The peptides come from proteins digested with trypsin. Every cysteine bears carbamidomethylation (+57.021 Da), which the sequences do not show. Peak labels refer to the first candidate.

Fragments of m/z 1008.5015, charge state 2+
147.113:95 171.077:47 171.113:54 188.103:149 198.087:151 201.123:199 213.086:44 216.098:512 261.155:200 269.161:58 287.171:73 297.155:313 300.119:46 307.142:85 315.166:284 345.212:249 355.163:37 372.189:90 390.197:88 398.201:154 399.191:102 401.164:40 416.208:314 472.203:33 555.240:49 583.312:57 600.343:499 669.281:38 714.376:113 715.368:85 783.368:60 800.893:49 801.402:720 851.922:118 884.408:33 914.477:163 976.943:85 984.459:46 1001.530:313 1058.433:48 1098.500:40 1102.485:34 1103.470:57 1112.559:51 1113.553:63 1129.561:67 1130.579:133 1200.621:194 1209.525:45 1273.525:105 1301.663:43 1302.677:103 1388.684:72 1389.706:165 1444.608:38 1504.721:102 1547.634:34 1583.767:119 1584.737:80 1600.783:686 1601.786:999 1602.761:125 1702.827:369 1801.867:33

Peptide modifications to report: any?
Modifications to report: none.

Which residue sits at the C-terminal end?
It is lysine (K).

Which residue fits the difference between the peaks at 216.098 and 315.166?
The spacing comes out at 99.068. That corresponds to valine (V), residue mass 99.068.

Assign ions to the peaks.
- 147.113: y1
- 261.155: y2
- 390.197: y3
- 600.343: y5
- 714.376: y6
- 801.402: y7
- 1001.530: y9
- 1200.621: y11
- 1301.663: y12
- 1388.684: y13
- 1600.783: y15
- 800.893: y15++
- 216.098: b2
- 315.166: b3
- 416.208: b4
- 1102.485: b11
- 372.189: y3-H2O
- 583.312: y5-NH3
- 1112.559: y10-NH3
- 1583.767: y15-NH3
- 198.087: b2-H2O
- 297.155: b3-H2O
- 398.201: b4-H2O
- 399.191: b4-NH3
- 188.103: a2
- 287.171: a3
- 201.123: internal-TV
- 213.086: internal-PD
- 300.119: internal-PDS
- 401.164: internal-TPDS
- 472.203: internal-PDSTA
- 1601.786: y15 isotope

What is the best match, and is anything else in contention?
NTVTPDSTAQSISNPLENK (confident)